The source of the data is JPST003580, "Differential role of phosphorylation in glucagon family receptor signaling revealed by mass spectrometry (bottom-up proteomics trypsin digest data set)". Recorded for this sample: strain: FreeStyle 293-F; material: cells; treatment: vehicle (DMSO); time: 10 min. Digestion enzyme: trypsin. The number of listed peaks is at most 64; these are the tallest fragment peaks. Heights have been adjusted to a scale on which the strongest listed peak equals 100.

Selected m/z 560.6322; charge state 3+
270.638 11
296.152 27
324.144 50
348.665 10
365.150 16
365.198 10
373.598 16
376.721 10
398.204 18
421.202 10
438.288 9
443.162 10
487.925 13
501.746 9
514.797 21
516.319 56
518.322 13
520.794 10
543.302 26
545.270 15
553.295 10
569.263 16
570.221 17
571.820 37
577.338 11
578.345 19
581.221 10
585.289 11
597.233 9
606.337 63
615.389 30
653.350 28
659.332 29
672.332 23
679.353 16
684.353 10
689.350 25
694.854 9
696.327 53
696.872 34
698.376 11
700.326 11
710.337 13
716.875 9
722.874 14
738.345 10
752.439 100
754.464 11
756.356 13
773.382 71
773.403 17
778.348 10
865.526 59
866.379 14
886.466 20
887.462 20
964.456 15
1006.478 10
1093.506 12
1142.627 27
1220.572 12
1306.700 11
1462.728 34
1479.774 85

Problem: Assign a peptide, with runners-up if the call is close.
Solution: SLSSYNYIHVGAQLK - very strong

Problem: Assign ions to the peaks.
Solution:
- y7, 752.439
- y13, 1479.774
- y8, 865.526
- y5, 516.319
- y10++, 571.820
- y12++, 696.872
- y13-NH3, 1462.728
- y6, 615.389
- y11++, 653.350
- y10, 1142.627
- y9++, 514.797
- y7++, 376.721